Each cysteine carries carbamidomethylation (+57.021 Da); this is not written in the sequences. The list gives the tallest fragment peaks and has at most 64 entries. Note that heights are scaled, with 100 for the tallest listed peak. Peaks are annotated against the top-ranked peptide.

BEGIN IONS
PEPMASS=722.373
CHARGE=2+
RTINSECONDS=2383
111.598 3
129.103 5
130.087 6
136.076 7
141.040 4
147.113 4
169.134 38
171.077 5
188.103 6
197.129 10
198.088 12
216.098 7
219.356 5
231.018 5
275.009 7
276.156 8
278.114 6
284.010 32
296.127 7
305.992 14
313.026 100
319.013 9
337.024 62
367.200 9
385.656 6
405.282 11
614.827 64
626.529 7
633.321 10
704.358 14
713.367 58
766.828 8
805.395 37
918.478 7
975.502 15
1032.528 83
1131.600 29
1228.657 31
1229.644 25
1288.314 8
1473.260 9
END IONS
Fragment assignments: 129.10 -> y1-H2O, 130.09 -> y1-NH3, 147.11 -> y1, 169.13 -> internal-PV-CO, 188.10 -> a2, 197.13 -> internal-PV, 198.09 -> b2-H2O, 216.10 -> b2, 276.16 -> y2, 296.13 -> b3-NH3, 614.83 -> y12++, 633.32 -> y5, 704.36 -> y6, 713.37 -> precursor-H2O++, 805.40 -> y7, 918.48 -> y8, 975.50 -> y9, 1032.53 -> y10, 1131.60 -> y11, 1228.66 -> y12
Match: QSPVGGLTAEDIEK (0.99)
Formula: C61H102N16O24
Monoisotopic mass: 1442.7253 Da
Explained intensity: 57%
From protein: Atypical kinase COQ8A, mitochondrial (COQ8A, Q8NI60)
Residues: 167-180
Order not fixed by the main ion series: Q1-S2, E10-I12

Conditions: Material from Homo sapiens was analysed. The fragments were produced by HCD.